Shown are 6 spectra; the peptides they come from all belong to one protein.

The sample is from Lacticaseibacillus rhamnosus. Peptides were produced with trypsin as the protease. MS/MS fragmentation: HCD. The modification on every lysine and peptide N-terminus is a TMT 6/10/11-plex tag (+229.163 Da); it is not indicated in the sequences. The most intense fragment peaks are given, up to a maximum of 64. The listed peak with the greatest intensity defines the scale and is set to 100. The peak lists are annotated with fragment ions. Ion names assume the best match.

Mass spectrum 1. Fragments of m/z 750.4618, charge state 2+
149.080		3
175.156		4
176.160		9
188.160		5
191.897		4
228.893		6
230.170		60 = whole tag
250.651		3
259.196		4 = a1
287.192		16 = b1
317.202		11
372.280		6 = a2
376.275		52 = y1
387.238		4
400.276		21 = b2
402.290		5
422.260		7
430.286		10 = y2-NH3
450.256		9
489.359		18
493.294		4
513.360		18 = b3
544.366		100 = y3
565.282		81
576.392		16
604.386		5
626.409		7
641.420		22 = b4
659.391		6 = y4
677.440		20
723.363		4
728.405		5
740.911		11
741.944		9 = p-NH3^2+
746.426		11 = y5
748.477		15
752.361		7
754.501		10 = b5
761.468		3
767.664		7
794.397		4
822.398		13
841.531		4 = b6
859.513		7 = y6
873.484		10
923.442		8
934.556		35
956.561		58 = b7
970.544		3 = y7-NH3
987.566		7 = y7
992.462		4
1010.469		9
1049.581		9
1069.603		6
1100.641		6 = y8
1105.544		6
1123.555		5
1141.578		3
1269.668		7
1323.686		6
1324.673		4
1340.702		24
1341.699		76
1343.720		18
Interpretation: GLIQLSDPAK
Confidence: 0.99
Another precursor seems to contribute: GYDWATSIK [z=2] - b2 450.256, y2 489.359, b3 565.282, y3 576.392, y4 677.440, y5 748.477, b5 822.398, b6 923.442, y6 934.556, y7 1049.581, b8 1123.555

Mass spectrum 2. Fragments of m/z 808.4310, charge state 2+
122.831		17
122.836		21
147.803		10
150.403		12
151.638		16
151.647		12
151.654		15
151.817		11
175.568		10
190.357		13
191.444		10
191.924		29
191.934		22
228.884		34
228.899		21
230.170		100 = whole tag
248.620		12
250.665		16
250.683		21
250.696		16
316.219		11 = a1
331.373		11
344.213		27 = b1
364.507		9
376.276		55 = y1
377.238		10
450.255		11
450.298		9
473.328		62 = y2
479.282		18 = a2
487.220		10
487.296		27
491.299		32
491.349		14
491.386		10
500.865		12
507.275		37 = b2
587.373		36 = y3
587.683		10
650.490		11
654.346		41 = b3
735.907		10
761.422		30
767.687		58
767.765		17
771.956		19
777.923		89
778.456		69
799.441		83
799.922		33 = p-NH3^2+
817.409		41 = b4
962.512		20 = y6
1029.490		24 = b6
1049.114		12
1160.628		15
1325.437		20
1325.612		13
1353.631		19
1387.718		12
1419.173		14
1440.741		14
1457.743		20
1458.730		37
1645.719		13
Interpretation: NYFYPDNPK
Confidence: 0.99

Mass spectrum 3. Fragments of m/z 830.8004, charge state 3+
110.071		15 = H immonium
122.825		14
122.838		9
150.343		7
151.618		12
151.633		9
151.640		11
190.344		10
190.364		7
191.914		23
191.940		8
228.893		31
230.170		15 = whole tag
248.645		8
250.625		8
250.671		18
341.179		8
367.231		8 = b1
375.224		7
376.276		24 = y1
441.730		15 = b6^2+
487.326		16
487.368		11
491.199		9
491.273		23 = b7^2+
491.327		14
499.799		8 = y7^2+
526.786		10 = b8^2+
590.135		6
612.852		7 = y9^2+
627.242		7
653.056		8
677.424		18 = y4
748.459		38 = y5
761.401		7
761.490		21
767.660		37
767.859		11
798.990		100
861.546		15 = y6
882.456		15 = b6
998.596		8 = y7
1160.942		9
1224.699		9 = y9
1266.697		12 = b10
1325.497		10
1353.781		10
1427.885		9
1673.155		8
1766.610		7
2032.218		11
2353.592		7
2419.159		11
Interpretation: HTELGDVALTPEHLAGMIK
Confidence: 0.99

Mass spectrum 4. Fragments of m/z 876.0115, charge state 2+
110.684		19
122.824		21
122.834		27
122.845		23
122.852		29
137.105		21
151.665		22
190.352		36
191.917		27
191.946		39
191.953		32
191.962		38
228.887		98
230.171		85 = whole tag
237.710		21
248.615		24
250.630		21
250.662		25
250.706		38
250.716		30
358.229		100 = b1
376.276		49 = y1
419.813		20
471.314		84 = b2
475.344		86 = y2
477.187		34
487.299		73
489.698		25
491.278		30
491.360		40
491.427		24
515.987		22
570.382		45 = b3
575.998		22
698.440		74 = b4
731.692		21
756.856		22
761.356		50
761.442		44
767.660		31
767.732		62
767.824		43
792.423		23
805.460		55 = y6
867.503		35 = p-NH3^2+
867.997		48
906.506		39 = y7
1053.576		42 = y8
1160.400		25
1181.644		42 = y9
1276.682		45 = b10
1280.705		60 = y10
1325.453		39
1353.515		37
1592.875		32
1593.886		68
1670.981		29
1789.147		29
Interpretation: QIVQFTGASDVK
Confidence: 0.99

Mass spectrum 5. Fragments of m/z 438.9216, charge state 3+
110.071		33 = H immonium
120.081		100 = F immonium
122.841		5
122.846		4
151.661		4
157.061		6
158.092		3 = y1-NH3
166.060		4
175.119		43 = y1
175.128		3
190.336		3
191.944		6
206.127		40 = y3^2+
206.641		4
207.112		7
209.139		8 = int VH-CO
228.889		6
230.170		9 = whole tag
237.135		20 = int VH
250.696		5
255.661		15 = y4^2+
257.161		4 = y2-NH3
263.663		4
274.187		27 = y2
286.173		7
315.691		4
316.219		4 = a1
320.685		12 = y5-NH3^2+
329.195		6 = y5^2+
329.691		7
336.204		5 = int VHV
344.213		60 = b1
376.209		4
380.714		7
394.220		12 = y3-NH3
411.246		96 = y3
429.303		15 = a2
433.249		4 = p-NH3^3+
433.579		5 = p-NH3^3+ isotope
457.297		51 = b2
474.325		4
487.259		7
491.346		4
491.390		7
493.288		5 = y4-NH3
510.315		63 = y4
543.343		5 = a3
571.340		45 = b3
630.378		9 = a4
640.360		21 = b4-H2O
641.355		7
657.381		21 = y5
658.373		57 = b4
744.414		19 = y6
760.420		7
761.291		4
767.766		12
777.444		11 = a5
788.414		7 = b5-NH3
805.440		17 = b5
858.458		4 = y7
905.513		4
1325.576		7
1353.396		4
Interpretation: NLNSFVHVR
Confidence: 0.99

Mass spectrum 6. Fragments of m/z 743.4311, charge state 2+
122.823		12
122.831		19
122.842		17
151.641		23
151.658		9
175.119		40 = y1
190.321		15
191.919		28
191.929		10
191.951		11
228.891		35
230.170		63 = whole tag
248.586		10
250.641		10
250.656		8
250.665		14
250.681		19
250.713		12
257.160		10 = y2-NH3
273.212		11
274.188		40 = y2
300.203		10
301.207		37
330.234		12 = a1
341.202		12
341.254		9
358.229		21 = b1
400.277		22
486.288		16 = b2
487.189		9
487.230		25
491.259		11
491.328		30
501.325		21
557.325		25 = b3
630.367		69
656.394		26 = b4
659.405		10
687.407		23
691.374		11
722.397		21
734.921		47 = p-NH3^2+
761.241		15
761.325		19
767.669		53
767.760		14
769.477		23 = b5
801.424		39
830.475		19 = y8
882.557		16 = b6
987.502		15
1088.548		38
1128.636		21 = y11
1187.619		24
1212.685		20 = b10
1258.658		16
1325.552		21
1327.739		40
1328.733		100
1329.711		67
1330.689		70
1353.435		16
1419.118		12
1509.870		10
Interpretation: QQAVLLSGGEVR
Confidence: 0.99

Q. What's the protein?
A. Aspartyl/glutamyl-tRNA(Asn/Gln) amidotransferase subunit B (gatB, A0AAC9Q1Z1).

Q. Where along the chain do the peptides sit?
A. NYFYPDNPK (80-88), QIVQFTGASDVK (173-184), NLNSFVHVR (214-222), QQAVLLSGGEVR (232-243), HTELGDVALTPEHLAGMIK (357-375), GLIQLSDPAK (409-418).

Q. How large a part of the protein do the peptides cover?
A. 15% (71 of 476 residues).